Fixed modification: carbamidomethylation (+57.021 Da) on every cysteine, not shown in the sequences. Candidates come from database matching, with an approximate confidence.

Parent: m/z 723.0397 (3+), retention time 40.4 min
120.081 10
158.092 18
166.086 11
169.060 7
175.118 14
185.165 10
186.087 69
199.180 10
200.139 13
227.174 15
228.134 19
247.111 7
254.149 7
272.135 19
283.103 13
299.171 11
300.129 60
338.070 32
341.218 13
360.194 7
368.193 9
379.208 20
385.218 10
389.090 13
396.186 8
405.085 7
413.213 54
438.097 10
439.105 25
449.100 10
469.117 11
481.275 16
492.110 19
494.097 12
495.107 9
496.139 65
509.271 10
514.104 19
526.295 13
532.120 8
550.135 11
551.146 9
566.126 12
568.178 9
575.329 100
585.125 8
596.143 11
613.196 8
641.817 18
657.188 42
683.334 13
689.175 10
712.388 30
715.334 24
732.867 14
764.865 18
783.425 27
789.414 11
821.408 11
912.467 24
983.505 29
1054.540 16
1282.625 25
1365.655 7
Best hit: NANLIIVM(ox)GGNAAEAHPVGFR
Certainty: low
Also possible: NANLLIVM(ox)GGNAAEAHPVGFR (low)
Fragment ions for the first candidate: 175.118: y1 | 379.208: y3 | 575.329: y5 | 712.388: y6 | 783.425: y7 | 912.467: y8 | 983.505: y9 | 1054.540: y10 | 1282.625: y13 | 641.817: y13++ | 715.334: y14++ | 764.865: y15++ | 821.408: y16++ | 186.087: b2 | 300.129: b3 | 413.213: b4 | 526.295: b5 | 1365.655: y14-CH4SO | 683.334: y14-CH4SO++ | 732.867: y15-CH4SO++ | 789.414: y16-CH4SO++ | 169.060: b2-NH3 | 283.103: b3-NH3 | 396.186: b4-NH3 | 509.271: b5-NH3 | 158.092: a2 | 272.135: a3 | 385.218: a4 | 199.180: int(LI-CO) | 200.139: int(NL-CO) | 227.174: int(LI) | 228.134: int(NL) | 247.111: int(VM(ox)) | 254.149: int(PVG) | 299.171: int(ANL) | 341.218: int(NLI) | 360.194: int(IVM(ox)) | 120.081: immonium F

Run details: The protease here was trypsin. The measurements used Q Exactive as the mass spectrometer and HCD for fragmentation.